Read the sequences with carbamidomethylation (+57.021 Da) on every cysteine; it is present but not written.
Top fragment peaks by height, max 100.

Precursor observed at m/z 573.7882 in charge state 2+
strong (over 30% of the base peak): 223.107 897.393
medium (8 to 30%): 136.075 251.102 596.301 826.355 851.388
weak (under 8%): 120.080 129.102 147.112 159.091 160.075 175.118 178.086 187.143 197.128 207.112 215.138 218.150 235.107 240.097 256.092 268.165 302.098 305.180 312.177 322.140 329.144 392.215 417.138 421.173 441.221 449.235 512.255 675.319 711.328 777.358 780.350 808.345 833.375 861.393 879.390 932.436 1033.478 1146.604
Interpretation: ITAWYAEHR [confident]
Calculated mass: 1145.5618 Da
Precursor error: +0.0 ppm
Share of listed intensity explained: 16%
Precursor neutral mass: 1145.562 Da
Order not shown by the fragments: none
Peak labels:
imm. Y	136.075
imm. W	159.091
y1	175.118
a2	187.143
b2-H2O	197.128
b2	215.138
b3-H2O	268.165
y2	312.177
y3	441.221
y4	512.255
y5	675.319
y6	861.393
y7	932.436
y8	1033.478

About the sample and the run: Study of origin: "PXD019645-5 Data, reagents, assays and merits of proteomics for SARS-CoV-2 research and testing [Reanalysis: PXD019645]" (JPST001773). Proteins were proteolysed with trypsin. Instrument | Orbitrap Fusion Lumos.